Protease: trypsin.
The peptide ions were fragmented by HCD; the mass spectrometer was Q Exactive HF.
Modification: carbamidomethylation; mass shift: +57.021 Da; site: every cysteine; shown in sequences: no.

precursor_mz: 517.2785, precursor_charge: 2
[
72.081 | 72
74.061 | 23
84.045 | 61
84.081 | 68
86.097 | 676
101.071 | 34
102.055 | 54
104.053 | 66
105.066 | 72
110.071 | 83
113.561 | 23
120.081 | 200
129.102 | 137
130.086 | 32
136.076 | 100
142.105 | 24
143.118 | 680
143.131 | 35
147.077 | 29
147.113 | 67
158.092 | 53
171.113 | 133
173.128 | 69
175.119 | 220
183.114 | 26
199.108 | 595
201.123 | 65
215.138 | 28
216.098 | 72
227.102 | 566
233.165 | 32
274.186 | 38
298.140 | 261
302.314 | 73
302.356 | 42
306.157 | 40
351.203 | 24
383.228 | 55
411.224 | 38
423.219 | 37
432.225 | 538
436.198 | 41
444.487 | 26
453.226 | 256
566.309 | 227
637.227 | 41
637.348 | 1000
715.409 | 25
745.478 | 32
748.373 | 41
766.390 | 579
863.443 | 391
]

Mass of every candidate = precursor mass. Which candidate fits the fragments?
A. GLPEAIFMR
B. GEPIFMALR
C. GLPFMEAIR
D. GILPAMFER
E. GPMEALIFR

Choice A (GLPEAIFMR).

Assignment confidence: 0.99
Identified fragments: 84.045 = imm E-H2O, 86.097 = imm L/I, 102.055 = imm E, 104.053 = imm M, 120.081 = imm F, 143.118 = a2, 158.092 = y1-NH3, 171.113 = b2, 175.119 = y1, 199.108 = internal PE-CO, 227.102 = internal PE, 298.140 = internal PEA, 306.157 = y2, 411.224 = internal LPEA, 423.219 = y7-H2O²⁺, 432.225 = y7²⁺, 436.198 = y3-NH3, 453.226 = y3, 566.309 = y4, 637.348 = y5, 748.373 = y6-H2O, 766.390 = y6, 863.443 = y7